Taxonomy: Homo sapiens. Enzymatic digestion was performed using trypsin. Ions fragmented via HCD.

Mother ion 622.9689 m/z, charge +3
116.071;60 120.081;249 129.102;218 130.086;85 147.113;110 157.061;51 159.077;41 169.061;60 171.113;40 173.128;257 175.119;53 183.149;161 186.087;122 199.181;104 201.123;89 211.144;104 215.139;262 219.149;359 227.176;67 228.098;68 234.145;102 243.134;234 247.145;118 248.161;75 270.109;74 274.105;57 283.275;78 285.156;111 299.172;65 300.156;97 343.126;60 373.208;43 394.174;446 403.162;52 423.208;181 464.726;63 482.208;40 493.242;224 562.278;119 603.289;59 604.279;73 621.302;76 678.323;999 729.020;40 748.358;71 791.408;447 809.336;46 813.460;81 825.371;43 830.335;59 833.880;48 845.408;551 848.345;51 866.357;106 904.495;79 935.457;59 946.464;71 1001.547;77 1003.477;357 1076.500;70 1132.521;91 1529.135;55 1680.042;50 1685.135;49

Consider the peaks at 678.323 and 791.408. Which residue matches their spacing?
Gap 113.085: leucine or isoleucine (L/I), residue mass 113.084.

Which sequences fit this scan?
VFDGTSSN(+0.98)GPLLGQVC(+57.02)SK - very high

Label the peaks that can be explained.
147.11 -> y1 | 234.15 -> y2 | 394.17 -> y3 | 493.24 -> y4 | 621.30 -> y5 | 678.32 -> y6 | 791.41 -> y7 | 904.50 -> y8 | 1001.55 -> y9 | 247.15 -> b2 | 809.34 -> b8 | 866.36 -> b9 | 1076.50 -> b11 | 129.10 -> y1-H2O | 130.09 -> y1-NH3 | 603.29 -> y5-H2O | 604.28 -> y5-NH3 | 848.35 -> b9-H2O | 219.15 -> a2 | 159.08 -> internal-GT | 171.11 -> internal-LG | 183.15 -> internal-PL-CO | 186.09 -> internal-GQ | 199.18 -> internal-LL-CO | 211.14 -> internal-PL | 227.18 -> internal-LL | 270.11 -> internal-N(+0.98)GP | 274.11 -> internal-DGT | 285.16 -> internal-GQV | 299.17 -> internal-LGQ | 120.08 -> imm. F

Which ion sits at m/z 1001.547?
m/z 1001.547 = y9; the last 9 residues (PLLGQVCSK), charge 1+.